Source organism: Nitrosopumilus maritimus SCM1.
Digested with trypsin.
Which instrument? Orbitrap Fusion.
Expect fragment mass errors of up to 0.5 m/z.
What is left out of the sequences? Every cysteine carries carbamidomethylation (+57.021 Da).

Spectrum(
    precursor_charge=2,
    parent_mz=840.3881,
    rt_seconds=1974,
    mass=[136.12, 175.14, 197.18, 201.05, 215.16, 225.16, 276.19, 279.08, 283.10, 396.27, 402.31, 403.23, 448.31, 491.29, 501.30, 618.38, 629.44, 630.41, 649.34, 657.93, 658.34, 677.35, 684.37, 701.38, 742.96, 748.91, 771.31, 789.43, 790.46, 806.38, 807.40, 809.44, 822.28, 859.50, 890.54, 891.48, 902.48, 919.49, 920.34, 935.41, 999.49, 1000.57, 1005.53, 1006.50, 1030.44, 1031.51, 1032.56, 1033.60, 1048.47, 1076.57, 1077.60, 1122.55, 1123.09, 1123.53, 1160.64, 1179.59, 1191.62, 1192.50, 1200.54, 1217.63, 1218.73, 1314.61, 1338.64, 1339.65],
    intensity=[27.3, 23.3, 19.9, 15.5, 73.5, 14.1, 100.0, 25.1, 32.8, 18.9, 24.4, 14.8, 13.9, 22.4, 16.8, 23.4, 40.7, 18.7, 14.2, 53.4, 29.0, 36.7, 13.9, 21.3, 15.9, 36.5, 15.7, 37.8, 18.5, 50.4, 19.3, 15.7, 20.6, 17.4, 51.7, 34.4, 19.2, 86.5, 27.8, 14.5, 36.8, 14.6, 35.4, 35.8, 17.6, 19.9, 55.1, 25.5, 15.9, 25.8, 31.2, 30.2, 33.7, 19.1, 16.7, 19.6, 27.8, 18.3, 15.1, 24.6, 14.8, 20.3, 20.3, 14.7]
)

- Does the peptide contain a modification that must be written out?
  No.

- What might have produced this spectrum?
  {"YDSPGQILEWDNSR": 0.99}

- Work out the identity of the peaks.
  * 175.14 = y1
* 491.29 = y4
* 677.35 = y5
* 806.38 = y6
* 919.49 = y7
* 1032.56 = y8
* 1160.64 = y9
* 1217.63 = y10
* 1314.61 = y11
* 657.93 = y11^2
* 701.38 = y12^2
* 279.08 = b2
* 902.48 = y7-17
* 1200.54 = y10-17
* 807.40 = y6 isotope
* 920.34 = y7 isotope
* 1033.60 = y8 isotope
* 1218.73 = y10 isotope

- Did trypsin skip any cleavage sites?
  Count: 0.

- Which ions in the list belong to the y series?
  y1, y4, y5, y6, y7, y8, y9, y10, y11 and y12.

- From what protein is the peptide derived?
  Propanoyl-CoA C-acyltransferase (Nmar_0841, A9A5M6), residues 112 to 125.